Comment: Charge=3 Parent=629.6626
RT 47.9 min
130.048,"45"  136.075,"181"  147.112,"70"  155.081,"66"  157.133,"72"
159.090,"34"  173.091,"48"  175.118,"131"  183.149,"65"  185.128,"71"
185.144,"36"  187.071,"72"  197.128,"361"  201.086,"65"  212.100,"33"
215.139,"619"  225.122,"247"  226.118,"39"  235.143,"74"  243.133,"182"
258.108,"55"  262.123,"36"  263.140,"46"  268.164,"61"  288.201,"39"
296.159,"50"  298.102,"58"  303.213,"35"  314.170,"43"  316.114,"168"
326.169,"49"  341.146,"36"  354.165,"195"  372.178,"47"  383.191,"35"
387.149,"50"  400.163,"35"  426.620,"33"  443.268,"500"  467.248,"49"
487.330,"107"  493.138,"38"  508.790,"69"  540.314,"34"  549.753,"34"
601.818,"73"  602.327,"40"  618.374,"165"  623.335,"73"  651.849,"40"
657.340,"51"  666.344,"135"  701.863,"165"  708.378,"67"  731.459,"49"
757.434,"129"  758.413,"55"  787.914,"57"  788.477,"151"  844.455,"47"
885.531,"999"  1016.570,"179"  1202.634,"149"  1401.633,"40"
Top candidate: EIELAEGEMPGLMALRK [near certain, 99%]
Modified residues: none | Elemental formula: C81H139N21O26S2 | Error: +1.0 ppm | Cleavages seen: 13 of 16 | Source protein: Adenosylhomocysteinase (TGGT1_225050, S7UW44) | Location: 130-146 | Protein's organism: Toxoplasma gondii | Residues the ladder does not order: E1-I2, G7-E8, A14-L15
Peak annotations:
m/z 147.112: y(1)
m/z 155.081: internal PG
m/z 157.133: internal LA-CO
m/z 173.091: internal AE-CO
m/z 185.128: internal LA
m/z 187.071: internal EG
m/z 201.086: internal AE
m/z 215.139: a(2)
m/z 225.122: b(2)-H2O
m/z 243.133: b(2)
m/z 258.108: internal AEG
m/z 268.164: internal PGL
m/z 296.159: internal ELA-H2O
m/z 298.102: internal EGE-H2O
m/z 303.213: y(2)
m/z 314.170: internal ELA
m/z 316.114: internal EGE
m/z 354.165: b(3)-H2O
m/z 372.178: b(3)
m/z 387.149: internal AEGE
m/z 443.268: y(8)^2
m/z 467.248: b(4)-H2O
m/z 487.330: y(4)
m/z 508.790: y(9)^2
m/z 601.818: y(11)^2
m/z 618.374: y(5)
m/z 657.340: y(12)-H2O^2
m/z 666.344: y(12)^2
m/z 701.863: y(13)^2
m/z 731.459: y(6)
m/z 758.413: y(14)^2
m/z 788.477: y(7)
m/z 885.531: y(8)
m/z 1016.570: y(9)
m/z 1202.634: y(11)

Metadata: The sample material stems from Toxoplasma gondii GT1. Digest: trypsin. Tandem mass spectra were obtained on Q Exactive Plus.